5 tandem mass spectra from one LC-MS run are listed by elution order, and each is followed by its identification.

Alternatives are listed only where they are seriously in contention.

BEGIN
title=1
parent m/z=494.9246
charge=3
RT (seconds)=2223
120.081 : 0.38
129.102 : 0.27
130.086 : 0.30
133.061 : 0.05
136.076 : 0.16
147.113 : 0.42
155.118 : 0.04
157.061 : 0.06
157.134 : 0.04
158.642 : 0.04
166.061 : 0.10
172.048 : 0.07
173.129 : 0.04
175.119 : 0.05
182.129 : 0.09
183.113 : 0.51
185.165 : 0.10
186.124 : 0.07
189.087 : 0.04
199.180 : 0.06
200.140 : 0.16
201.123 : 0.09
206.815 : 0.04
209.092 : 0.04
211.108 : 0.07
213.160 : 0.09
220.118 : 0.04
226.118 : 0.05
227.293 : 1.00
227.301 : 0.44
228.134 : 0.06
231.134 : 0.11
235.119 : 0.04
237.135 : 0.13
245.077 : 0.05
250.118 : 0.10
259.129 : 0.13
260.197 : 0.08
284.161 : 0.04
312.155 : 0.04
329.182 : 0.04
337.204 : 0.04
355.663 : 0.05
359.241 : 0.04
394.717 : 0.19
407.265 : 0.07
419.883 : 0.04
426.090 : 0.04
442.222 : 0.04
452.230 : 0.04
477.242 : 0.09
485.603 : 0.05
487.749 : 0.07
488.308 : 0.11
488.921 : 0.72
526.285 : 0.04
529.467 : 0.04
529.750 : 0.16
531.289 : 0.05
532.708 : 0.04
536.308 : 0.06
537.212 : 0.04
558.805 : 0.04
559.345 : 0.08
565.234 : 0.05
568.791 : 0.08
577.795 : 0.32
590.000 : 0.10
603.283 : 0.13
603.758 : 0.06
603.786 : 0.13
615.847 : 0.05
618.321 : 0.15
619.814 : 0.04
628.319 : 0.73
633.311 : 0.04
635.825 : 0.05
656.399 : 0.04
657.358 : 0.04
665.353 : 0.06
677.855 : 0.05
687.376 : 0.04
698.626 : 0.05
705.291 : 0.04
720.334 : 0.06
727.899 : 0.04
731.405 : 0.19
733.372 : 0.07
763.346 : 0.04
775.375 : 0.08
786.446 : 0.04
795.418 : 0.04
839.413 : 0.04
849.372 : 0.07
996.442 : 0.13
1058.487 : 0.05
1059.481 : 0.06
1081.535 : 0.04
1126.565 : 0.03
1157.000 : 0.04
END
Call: QVTGRFEEEFIK 0.99
Protein: Sorting nexin-9 (SNX9, Q9Y5X1)
Observed mass: 1481.752 Da
What each peak is: 120.081: imm(F); 129.102: y1-H2O; 130.086: y1-NH3; 147.113: y1; 200.140: a2; 211.108: b2-NH3; 228.134: b2; 260.197: y2; 312.155: b3-NH3; 329.182: b3; 407.265: y3; 488.921: precursor-H2O+++; 529.750: b9-H2O++; 536.308: y4; 568.791: y9-H2O++; 577.795: y9++; 603.283: b10-H2O++; 603.786: b10-H2O++ 13C; 628.319: y10++; 665.353: y5; 677.855: y11++; 1058.487: b9-H2O; 1059.481: b9-NH3

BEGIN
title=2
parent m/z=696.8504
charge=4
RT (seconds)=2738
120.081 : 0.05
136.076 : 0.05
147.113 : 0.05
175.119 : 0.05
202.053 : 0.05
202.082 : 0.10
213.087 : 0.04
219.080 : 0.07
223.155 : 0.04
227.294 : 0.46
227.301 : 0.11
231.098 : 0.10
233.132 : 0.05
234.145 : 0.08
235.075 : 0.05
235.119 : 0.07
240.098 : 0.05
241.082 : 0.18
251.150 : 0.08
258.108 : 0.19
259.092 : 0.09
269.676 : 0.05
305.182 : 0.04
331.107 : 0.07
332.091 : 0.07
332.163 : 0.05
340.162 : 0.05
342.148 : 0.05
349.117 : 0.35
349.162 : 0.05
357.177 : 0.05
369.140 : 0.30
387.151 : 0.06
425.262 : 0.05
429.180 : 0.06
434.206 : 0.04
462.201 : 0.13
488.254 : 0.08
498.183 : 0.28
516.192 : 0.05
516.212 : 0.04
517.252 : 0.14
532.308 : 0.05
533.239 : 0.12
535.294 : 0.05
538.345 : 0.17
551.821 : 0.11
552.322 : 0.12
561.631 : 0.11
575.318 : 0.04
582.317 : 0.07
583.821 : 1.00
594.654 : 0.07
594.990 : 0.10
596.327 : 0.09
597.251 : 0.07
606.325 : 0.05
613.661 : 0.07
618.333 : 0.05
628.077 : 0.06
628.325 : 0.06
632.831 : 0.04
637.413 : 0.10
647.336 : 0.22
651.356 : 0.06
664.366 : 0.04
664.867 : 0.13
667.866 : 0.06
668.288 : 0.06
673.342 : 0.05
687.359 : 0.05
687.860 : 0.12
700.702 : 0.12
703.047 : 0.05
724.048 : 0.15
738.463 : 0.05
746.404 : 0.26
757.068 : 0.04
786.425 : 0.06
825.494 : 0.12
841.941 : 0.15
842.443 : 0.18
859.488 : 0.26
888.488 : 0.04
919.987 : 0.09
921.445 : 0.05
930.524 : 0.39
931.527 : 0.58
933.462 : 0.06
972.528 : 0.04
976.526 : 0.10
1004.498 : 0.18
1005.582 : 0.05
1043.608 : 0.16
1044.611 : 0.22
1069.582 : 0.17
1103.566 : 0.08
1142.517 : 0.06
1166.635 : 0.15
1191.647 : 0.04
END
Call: EEQEVAM(+15.99)LGVPHNPAPPM(+15.99)STVIHIR 0.99
Protein: Interferon-induced transmembrane protein 2 (IFITM2, Q01629)
Observed mass: 2783.372 Da
What each peak is: 175.119: y1; 231.098: a2; 241.082: b2-H2O; 259.092: b2; 269.676: y4++; 332.163: int. AM(+15.99)L; 342.148: int. PPM(+15.99); 349.162: int. PHN; 357.177: int. QEV; 369.140: b3-H2O; 387.151: b3; 425.262: y3; 429.180: int. PPM(+15.99)S; 498.183: b4-H2O; 516.192: b4; 517.252: int. PHNPA; 535.294: y9++; 538.345: y4; 551.821: y10-CH4SO++; 552.322: y10-CH4SO++ 13C; 561.631: y15+++; 583.821: y10++; 594.654: y16+++; 594.990: y16+++ 13C; 597.251: b5-H2O; 613.661: y17+++; 637.413: y5; 651.356: y18+++; 667.866: y12++; 668.288: b6-H2O; 724.048: y20+++; 738.463: y6; 757.068: y21+++; 825.494: y7; 841.941: y15++; 842.443: y15++ 13C; 919.987: y17++; 972.528: y8; 976.526: y18++; 1005.582: y9-CH4SO; 1069.582: y9; 1166.635: y10
Likely also present: NSM(+15.99)IALVDNLASK, 2+, precursor 696.36. Ions: 147.113: y1; 202.082: b2; 234.145: y2; 305.182: y3; 349.117: b3; 462.201: b4; 532.308: y5; 533.239: b5; 647.336: y6; 746.404: y7; 859.488: y8; 930.524: y9; 1043.608: y10

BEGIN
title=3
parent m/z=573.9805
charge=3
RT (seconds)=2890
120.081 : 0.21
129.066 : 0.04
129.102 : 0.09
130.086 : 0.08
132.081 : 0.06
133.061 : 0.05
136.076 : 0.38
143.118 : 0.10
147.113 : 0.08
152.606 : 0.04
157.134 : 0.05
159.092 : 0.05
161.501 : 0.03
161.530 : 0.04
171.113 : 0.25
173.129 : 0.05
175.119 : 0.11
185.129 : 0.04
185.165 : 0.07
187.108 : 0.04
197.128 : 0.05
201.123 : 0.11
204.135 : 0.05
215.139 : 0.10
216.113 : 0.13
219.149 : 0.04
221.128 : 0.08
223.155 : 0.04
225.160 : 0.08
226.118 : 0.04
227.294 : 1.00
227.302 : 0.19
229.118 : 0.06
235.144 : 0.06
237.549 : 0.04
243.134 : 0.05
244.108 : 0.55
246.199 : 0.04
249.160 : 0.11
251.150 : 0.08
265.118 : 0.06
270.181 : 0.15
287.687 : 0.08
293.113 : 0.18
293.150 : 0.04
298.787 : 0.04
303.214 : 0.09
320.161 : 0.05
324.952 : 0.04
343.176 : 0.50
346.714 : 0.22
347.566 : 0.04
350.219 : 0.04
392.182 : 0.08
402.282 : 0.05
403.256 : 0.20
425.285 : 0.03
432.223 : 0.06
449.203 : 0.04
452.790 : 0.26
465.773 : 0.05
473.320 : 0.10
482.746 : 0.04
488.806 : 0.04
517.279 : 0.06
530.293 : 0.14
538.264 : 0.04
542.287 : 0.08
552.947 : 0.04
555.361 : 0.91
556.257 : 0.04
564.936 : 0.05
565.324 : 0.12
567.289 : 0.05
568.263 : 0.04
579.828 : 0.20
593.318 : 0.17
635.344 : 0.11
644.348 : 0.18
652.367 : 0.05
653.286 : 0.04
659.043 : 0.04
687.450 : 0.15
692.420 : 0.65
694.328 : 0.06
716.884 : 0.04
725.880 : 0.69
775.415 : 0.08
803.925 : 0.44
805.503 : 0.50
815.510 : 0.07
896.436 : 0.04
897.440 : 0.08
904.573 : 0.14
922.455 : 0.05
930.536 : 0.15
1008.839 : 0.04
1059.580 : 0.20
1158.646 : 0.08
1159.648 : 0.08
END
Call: LGVYEVEDQITAVRK 0.99
Protein: Prolyl endopeptidase FAP (FAP, Q12884)
Observed mass: 1718.920 Da
What each peak is: 129.102: y1-H2O; 130.086: y1-NH3; 136.076: imm(Y); 143.118: a2; 147.113: y1; 171.113: b2; 270.181: b3; 287.687: y5++; 303.214: y2; 320.161: int. GVY; 392.182: int. VYE; 402.282: y3; 449.203: int. GVYE; 465.773: y8++; 473.320: y4; 517.279: y13+++; 530.293: y9++; 579.828: y10++; 635.344: y11-H2O++; 644.348: y11++; 687.450: y6; 725.880: y12++; 775.415: y13++; 803.925: y14++; 815.510: y7; 930.536: y8; 1059.580: y9; 1158.646: y10; 1159.648: y10 13C
Likely also present: GWVIHPLGLR, 2+, precursor 574.34. Ions: 175.119: y1; 244.108: b2; 343.176: b3; 555.361: y5; 593.318: b5; 692.420: y6; 805.503: y7; 904.573: y8

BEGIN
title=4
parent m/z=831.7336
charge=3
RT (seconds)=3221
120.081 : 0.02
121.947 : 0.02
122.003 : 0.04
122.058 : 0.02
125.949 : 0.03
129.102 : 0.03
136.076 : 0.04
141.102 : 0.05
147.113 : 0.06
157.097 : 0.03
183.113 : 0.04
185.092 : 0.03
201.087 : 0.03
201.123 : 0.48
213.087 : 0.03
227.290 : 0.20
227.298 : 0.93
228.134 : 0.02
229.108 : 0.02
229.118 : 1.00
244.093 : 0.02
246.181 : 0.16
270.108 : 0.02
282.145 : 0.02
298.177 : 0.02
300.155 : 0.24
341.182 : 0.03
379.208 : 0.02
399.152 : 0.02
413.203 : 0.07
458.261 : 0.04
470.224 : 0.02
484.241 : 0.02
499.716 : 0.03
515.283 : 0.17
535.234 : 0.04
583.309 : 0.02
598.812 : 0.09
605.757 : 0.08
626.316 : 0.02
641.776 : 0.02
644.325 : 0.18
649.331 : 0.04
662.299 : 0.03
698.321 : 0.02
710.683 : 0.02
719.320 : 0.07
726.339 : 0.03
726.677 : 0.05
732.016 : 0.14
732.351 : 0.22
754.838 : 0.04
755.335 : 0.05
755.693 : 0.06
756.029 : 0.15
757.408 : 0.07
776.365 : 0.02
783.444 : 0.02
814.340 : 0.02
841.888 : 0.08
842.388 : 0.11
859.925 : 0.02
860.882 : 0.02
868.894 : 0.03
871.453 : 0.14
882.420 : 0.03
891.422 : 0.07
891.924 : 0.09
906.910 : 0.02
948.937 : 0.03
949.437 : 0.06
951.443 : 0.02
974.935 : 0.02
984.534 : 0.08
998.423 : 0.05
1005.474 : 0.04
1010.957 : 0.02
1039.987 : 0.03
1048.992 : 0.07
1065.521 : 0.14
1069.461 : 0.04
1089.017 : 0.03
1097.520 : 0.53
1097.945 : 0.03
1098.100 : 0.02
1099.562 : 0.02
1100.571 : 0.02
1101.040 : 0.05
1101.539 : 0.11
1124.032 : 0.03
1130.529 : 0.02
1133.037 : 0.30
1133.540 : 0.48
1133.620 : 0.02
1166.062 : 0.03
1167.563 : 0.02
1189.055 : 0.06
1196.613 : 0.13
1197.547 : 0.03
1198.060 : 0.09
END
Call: VEAPSLDVHM(+15.99)DSPDINIEGPDVK 0.99
Protein: Neuroblast differentiation-associated protein AHNAK (AHNAK, Q09666)
Observed mass: 2492.179 Da
What each peak is: 129.102: y1-H2O; 147.113: y1; 157.097: int. PS-CO; 185.092: int. PS; 201.087: int. EA; 201.123: a2; 213.087: int. PD; 228.134: int. IN; 229.118: b2; 246.181: y2; 270.108: int. GPD; 282.145: b3-H2O; 298.177: int. PSL; 300.155: b3; 379.208: y7++; 399.152: int. EGPD; 413.203: int. PSLD; 458.261: y4; 484.241: b5; 515.283: y5; 598.812: y11++; 626.316: y6-H2O; 644.325: y6; 649.331: int. PSLDVH; 732.016: y20+++; 732.351: y20+++ 13C; 755.335: b14++; 755.693: y21+++; 756.029: y21+++ 13C; 757.408: y7; 841.888: y15++; 842.388: y15++ 13C; 868.894: b16++; 871.453: y8; 882.420: y16-H2O++; 891.422: y16++; 891.924: y16++ 13C; 948.937: y17++; 949.437: y17++ 13C; 984.534: y9; 1005.474: y18++; 1039.987: y19-H2O++; 1048.992: y19++; 1065.521: y20-CH4SO++; 1089.017: y20-NH3++; 1097.520: y20++; 1099.562: y10; 1100.571: y10 13C; 1101.040: y21-CH4SO++; 1101.539: y21-CH4SO++ 13C; 1124.032: y21-H2O++; 1133.037: y21++; 1133.540: y21++ 13C; 1189.055: y22-NH3++; 1196.613: y11

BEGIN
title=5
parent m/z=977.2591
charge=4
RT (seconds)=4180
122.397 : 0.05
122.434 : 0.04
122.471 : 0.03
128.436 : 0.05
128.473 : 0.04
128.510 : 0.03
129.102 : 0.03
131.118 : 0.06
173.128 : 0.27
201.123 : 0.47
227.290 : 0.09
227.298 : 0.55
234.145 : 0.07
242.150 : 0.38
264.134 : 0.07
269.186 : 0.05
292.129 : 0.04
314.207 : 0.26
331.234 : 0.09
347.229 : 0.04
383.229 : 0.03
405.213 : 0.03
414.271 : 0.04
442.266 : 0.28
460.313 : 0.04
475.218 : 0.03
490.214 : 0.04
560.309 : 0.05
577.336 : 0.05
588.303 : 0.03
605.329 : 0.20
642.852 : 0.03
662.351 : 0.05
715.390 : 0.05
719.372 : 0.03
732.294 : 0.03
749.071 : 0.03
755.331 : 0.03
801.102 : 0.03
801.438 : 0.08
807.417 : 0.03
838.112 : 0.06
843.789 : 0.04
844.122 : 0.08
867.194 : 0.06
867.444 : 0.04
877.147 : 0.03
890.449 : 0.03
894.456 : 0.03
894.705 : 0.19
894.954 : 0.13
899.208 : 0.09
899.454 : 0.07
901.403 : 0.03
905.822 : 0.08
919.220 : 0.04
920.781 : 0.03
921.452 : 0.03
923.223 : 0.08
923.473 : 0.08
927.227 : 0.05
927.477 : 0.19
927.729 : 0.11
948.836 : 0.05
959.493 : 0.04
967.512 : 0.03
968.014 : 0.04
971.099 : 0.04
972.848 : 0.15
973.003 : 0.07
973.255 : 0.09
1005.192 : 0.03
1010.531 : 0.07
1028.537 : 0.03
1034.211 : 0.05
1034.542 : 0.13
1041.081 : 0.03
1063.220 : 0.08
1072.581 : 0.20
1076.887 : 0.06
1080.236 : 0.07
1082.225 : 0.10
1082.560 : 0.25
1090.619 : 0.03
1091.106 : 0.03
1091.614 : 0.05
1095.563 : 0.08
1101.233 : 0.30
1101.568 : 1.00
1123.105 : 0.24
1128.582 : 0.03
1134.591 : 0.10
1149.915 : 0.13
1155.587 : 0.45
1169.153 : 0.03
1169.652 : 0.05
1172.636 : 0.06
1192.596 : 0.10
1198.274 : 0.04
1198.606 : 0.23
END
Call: SLLQYGGSANAESVQGVTPLHLAAQEGHAEM(+15.99)VALLLSK 0.99
Protein: Ankyrin-1 (ANK1, P16157)
Observed mass: 3905.007 Da
What each peak is: 129.102: y1-H2O; 173.128: a2; 201.123: b2; 234.145: y2; 314.207: b3; 347.229: y3; 405.213: int. LQY; 414.271: a4; 442.266: b4; 460.313: y4; 577.336: a5; 588.303: b5-NH3; 605.329: b5; 642.852: y12++; 662.351: b6; 715.390: y20+++; 719.372: b7; 749.071: y21+++; 801.102: y23+++; 801.438: y23+++ 13C; 843.789: y24+++; 844.122: y24+++ 13C; 905.822: y26+++; 927.227: y36++++; 927.477: y36++++ 13C; 927.729: y36++++ 13C2; 948.836: y27+++; 967.512: y18++; 968.014: y18++ 13C; 973.003: precursor-NH3++++; 973.255: precursor-NH3++++ 13C; 1010.531: y29+++; 1034.211: y30+++; 1034.542: y30+++ 13C; 1063.220: y31+++; 1072.581: y20++; 1082.225: y32+++; 1082.560: y32+++ 13C; 1090.619: y10; 1091.106: y21-CH4SO++; 1091.614: y21-CH4SO++ 13C; 1101.233: y33+++; 1101.568: y33+++ 13C; 1123.105: y21++; 1155.587: y34+++; 1172.636: y22++; 1198.274: y35+++

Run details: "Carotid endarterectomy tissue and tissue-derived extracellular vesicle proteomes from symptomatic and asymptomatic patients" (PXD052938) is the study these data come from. The sample material stems from Homo sapiens. The proteins underwent trypsin digestion. The measurements used Orbitrap Exploris 480 as the mass spectrometer and HCD for fragmentation.